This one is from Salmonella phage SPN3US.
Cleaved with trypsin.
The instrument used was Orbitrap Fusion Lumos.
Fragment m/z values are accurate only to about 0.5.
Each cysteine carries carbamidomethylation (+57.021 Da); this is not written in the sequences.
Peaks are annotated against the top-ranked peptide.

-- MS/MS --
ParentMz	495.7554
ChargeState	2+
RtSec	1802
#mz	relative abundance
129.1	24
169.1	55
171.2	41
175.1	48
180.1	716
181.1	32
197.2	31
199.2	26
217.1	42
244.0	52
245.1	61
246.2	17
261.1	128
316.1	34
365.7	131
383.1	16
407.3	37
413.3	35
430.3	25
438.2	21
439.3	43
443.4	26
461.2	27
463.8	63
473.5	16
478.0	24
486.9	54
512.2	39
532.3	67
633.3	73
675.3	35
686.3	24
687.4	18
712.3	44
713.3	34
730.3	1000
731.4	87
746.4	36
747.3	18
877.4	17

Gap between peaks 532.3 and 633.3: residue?
Between the peaks lies a gap of 101.0, matching threonine (T), for which the residue mass is 101.0.

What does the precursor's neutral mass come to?
With 1.00728 as the proton mass, (m/z − 1.00728) × 2 = 989.496 Da.

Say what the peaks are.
{"175.1": "y1", "246.2": "y2", "461.2": "y4", "532.3": "y5", "633.3": "y6", "730.3": "y7", "365.7": "y7++", "877.4": "y8", "439.3": "y8++", "261.1": "b2", "712.3": "y7-H2O", "512.2": "b5-H2O", "486.9": "precursor-H2O++", "731.4": "y7 iso1"}

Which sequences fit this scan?
IM[Oxidation]PTATNAR (99%)

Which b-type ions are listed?
b2.

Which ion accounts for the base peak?
Peak m/z 730.3 -> y7: the last 7 residues (PTATNAR), charge 1+.